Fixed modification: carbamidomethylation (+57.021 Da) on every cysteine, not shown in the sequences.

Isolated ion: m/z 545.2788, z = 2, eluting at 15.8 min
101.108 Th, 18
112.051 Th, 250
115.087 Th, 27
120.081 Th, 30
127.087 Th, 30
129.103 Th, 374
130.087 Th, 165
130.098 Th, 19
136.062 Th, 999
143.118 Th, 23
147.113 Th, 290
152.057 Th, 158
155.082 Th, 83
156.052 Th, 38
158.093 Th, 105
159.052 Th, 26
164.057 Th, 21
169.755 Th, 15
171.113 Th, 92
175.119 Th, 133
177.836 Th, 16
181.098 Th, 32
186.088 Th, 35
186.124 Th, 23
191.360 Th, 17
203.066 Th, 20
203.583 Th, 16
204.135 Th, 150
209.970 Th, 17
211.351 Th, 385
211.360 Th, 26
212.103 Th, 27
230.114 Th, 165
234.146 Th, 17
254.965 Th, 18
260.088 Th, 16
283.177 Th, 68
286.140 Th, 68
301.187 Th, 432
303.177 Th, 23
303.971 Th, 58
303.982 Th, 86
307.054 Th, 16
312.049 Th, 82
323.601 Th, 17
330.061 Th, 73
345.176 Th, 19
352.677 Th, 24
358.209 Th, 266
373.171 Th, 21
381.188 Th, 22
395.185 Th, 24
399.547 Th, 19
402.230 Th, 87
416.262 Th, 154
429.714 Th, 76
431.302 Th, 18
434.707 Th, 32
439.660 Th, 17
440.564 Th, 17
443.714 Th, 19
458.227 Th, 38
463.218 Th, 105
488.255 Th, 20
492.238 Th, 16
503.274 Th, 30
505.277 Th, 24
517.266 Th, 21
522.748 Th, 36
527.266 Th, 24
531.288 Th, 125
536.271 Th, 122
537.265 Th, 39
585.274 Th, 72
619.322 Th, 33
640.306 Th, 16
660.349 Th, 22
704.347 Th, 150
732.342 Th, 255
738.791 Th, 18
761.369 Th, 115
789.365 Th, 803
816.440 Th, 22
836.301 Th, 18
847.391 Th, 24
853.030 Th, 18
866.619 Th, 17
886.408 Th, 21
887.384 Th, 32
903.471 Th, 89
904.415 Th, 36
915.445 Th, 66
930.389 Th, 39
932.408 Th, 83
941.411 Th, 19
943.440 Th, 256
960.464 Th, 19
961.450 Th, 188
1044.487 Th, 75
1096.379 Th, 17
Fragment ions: y1 +K at 147.11; y2 +G at 204.14; y3 +P at 301.19; y4 +G at 358.21; y5 +F at 505.28; y7 +GG at 619.32; y8²⁺ +R[+28.0313] at 402.23; y10²⁺ +GD at 488.26; b7 at 585.27; b8 +F at 732.34; b9 +G at 789.37; b9²⁺ at 395.19; b10²⁺ +P at 443.71; b11 +G at 943.44; y1-H2O at 129.10; y1-NH3 at 130.09; y2-H2O at 186.12; y3-H2O at 283.18; b10-H2O²⁺ at 434.71; b11-H2O²⁺ at 463.22; a8 at 704.35; a9 at 761.37; a11 at 915.45; parent-H2O²⁺ at 536.27; internal-GPG at 212.10; imm. K at 101.11; imm. F at 120.08
First choice: GGGDR[+28.0313]GGFGPGK
Confidence in the match: 90%
Modifications: dimethylation on R5
Molecular formula: C46H72N16O15
Calculated monoisotopic mass: 1088.5363 Da
Matched intensity: 46%
Cleavages seen: 8 of 11
Observed mass: 1088.543 Da

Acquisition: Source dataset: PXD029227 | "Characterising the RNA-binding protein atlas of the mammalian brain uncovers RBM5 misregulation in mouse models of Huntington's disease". The sample was taken from Mus musculus. The sample: material: brain hemisphere dissociated cells; genotype: wild type (R6/2 littermate); treatment: UV cross-linked (254 nm); extract: oligo(dT) pull-down of RNA-bound peptides; method: Q Exactive HF, C18 nanoLC, DDA. Digestion protease: trypsin. Fragmented by HCD.